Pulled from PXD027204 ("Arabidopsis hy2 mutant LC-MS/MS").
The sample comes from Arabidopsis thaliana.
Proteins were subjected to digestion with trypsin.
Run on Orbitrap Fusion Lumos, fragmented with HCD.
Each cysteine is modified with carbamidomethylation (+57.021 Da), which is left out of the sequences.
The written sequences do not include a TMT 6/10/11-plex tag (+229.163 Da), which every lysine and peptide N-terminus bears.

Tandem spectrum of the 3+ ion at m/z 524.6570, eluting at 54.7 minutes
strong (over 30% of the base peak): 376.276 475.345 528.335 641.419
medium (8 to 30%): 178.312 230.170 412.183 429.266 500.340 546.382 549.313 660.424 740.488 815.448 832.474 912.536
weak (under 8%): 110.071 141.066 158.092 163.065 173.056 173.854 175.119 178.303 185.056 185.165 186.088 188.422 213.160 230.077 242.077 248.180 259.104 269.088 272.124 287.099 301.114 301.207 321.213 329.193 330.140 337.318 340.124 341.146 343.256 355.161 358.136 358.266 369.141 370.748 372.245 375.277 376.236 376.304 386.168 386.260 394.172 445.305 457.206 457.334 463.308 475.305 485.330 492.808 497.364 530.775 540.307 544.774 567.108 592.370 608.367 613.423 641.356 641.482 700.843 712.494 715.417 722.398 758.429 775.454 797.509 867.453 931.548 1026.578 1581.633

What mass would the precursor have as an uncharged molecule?
A neutral mass of 1570.949 Da follows from (m/z − 1.00728) × 3.

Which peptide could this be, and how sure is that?
AAGVLVGDNAVK (prob. 99%)

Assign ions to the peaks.
376.276 [y1] | 475.345 [y2] | 546.382 [y3] | 660.424 [y4] | 775.454 [y5] | 832.474 [y6] | 931.548 [y7] | 301.207 [b1] | 372.245 [b2] | 429.266 [b3] | 528.335 [b4] | 641.419 [b5] | 740.488 [b6] | 797.509 [b7] | 912.536 [b8] | 1026.578 [b9] | 358.266 [y1-H2O] | 457.334 [y2-H2O] | 758.429 [y5-NH3] | 815.448 [y6-NH3] | 500.340 [a4] | 613.423 [a5] | 712.494 [a6] | 158.092 [internal NA-CO] | 173.056 [internal GD] | 185.165 [internal VL-CO] | 186.088 [internal NA] | 213.160 [internal VL] | 230.077 [internal DN] | 272.124 [internal VGD] | 287.099 [internal GDN] | 301.114 [internal DNA] | 358.136 [internal GDNA] | 386.168 [internal VGDN] | 230.170 [cleaved tag]

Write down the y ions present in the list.
y1, y2, y3, y4, y5, y6 and y7.

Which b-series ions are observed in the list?
b1, b2, b3, b4, b5, b6, b7, b8 and b9.

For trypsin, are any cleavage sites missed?
Zero.